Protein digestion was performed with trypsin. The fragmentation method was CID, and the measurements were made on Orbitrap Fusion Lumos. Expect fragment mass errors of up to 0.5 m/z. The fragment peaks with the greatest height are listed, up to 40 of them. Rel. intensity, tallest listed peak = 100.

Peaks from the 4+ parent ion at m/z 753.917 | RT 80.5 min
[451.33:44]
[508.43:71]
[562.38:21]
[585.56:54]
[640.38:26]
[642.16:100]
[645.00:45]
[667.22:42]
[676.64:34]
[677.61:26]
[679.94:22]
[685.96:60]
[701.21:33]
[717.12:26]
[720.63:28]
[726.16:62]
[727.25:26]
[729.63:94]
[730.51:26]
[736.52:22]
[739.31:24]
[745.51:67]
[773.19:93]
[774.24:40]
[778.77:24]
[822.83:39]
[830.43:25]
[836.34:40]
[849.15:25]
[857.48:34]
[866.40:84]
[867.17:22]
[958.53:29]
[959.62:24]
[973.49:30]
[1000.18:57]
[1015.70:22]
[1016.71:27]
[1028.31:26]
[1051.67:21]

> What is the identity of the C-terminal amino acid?
Lysine, i.e. K.

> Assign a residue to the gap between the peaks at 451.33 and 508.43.
Observed 57.10, residue mass 57.02, matched to glycine (G).

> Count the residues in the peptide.
Length: 26 residues.

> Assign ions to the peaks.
{"451.33": "y1", "508.43": "y2", "685.96": "y19(3+)", "726.16": "b13-18(2+)", "739.31": "y5", "773.19": "y13(2+)", "778.77": "b14(2+)", "822.83": "y14(2+) or y23(3+)", "830.43": "b6", "866.40": "y15(2+)", "958.53": "b7", "1015.70": "b8", "1016.71": "b19(2+)", "1028.31": "y19(2+)"}

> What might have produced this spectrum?
1) [TMTpro]-GGQIGLQGPGLSVSGPQGHLESGSGK[TMTpro] (firm)

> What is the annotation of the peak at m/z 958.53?
The peak at m/z 958.53 belongs to b7, i.e. the first 7 residues (GGQIGLQ), charge 1+.

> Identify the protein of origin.
AHNAK nucleoprotein (Ahnak, A0ABK0LFP9), residues 5425 to 5450.